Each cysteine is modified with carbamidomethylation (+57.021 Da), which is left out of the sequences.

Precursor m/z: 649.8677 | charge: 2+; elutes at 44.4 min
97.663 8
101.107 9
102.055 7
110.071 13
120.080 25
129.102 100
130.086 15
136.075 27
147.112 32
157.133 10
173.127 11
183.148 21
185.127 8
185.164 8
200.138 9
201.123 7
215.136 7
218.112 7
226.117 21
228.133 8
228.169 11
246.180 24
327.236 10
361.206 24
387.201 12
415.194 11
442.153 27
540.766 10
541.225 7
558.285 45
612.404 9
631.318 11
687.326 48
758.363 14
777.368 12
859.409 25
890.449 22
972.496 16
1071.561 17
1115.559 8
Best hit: KVVITAPGGN(+0.98)DVK, probability 95%
Mods: deamidation on N10 | Mass error: -2.6 ppm | Backbone bonds with an ion: 8 of 12 | Order not fixed by the main ion series: K1-V2, P7-N10
Assigned peaks:
97.663 8 ?
101.107 9 a1
102.055 7 ?
110.071 13 ?
120.080 25 ?
129.102 100 y1-H2O
130.086 15 y1-NH3
136.075 27 ?
147.112 32 y1
157.133 10 ?
173.127 11 ?
183.148 21 ?
185.127 8 ?
185.164 8 ?
200.138 9 ?
201.123 7 ?
215.136 7 ?
218.112 7 ?
226.117 21 internal APG
228.133 8 ?
228.169 11 b2
246.180 24 y2
327.236 10 b3
361.206 24 y3
387.201 12 ?
415.194 11 ?
442.153 27 internal PGGN(+0.98)D
540.766 10 ?
541.225 7 internal PGGN(+0.98)DV
558.285 45 ?
612.404 9 b6
631.318 11 ?
687.326 48 y7
758.363 14 y8
777.368 12 ?
859.409 25 y9
890.449 22 ?
972.496 16 y10
1071.561 17 y11
1115.559 8 ?

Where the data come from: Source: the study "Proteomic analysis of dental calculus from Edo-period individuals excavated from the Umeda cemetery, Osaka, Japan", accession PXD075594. Sample conditions: organism: Homo sapiens; material: dental calculus (archaeological). Digested with trypsin. Fragmentation by HCD; spectra measured on Q Exactive Plus.